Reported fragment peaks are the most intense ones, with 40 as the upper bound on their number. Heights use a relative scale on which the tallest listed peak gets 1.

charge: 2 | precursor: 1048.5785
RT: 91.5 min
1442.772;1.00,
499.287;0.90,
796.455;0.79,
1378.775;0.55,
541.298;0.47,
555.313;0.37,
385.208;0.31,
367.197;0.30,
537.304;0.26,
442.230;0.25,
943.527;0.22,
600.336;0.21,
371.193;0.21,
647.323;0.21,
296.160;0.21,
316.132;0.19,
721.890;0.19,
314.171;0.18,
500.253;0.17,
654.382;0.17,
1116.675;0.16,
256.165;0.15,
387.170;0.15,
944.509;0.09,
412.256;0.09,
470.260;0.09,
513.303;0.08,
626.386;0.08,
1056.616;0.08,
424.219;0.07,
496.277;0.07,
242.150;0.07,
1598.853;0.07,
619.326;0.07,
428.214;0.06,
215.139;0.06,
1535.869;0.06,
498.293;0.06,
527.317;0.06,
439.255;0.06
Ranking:
* EIAALGVPAM(ox)ALFPVTPPSAK, 99%
Mods: oxidation on M10; Molecular formula: C97H158N22O27S; Precursor mass error: +1.8 ppm; Intensity explained: 79%; Organism: Candidatus Thiodictyon; Measured neutral mass: 2095.142 Da
Peak annotations:
215.139  a2
242.150  int. ALG
256.165  int. IAA
296.160  b3-H2O
314.171  b3
316.132  int. PAM(ox)
367.197  b4-H2O
385.208  b4
387.170  int. PAM(ox)A
498.293  b5
499.287  y5
500.253  int. PAM(ox)AL
527.317  a6
537.304  b6-H2O
555.313  b6
600.336  y6
626.386  a7
647.323  int. PAM(ox)ALF
654.382  b7
721.890  y14²⁺
796.455  y8
943.527  y9
1056.616  y10
1378.775  y14-CH4SO
1442.772  y14
1598.853  y16

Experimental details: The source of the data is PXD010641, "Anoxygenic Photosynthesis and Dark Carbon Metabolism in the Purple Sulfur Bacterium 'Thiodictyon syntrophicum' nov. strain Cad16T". In terms of species, the sample is from Candidatus Thiodictyon syntrophicum str. Cad16. Digestion protease: trypsin. The measurements used Q Exactive as the mass spectrometer and HCD for fragmentation.